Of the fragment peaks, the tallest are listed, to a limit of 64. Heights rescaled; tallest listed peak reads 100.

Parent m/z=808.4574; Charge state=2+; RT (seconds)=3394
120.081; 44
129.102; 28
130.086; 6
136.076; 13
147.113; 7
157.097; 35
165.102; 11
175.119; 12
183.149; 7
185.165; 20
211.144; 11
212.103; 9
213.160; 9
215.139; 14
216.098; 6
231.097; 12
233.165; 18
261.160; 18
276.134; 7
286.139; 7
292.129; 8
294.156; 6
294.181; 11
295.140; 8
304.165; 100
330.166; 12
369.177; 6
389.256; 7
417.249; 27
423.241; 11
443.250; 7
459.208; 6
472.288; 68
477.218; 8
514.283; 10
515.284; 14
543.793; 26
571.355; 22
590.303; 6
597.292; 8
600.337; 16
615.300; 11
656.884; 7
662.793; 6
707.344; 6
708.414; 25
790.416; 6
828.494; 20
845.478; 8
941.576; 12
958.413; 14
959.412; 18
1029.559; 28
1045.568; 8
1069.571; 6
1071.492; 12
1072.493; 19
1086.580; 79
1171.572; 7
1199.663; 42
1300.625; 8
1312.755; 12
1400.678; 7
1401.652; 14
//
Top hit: [Carbamyl]-IFILGPSHHVPLSR (prob. 0.99)
PTMs: carbamylation on the N-terminus
Molecular formula: C75H118N22O18
Calculated mass: 1614.8994 Da
Cleavages seen: 10 of 13
From protein: Protein MEMO1 (MEMO1, Q9Y316)
Organism: Homo sapiens
Ion assignments: 120.081 [F immonium]; 129.102 [a1]; 157.097 [b1]; 175.119 [y1]; 183.149 [int. PL-CO]; 211.144 [int. PL]; 233.165 [int. FI-CO]; 261.160 [int. FI]; 304.165 [b2]; 389.256 [a3]; 417.249 [b3]; 423.241 [y7++]; 459.208 [int. PSHH]; 472.288 [y4]; 515.284 [y9++]; 543.793 [y10++]; 571.355 [y5]; 600.337 [y11++]; 708.414 [y6]; 845.478 [y7]; 1029.559 [y9]; 1086.580 [y10]; 1199.663 [y11]; 1312.755 [y12]

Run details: Sample from Homo sapiens. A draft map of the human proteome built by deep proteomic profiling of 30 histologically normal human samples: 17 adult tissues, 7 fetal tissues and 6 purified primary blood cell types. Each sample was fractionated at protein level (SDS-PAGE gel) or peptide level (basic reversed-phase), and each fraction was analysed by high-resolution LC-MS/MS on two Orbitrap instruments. Conditions of this sample: clinical group: histologically normal; time: adult; material: monocytes; extract: basic reversed-phase peptide fractionation; method: basic reversed-phase fractionation, LTQ Orbitrap Elite; fraction: 06. The sample was digested using trypsin. MS/MS fragmentation: HCD.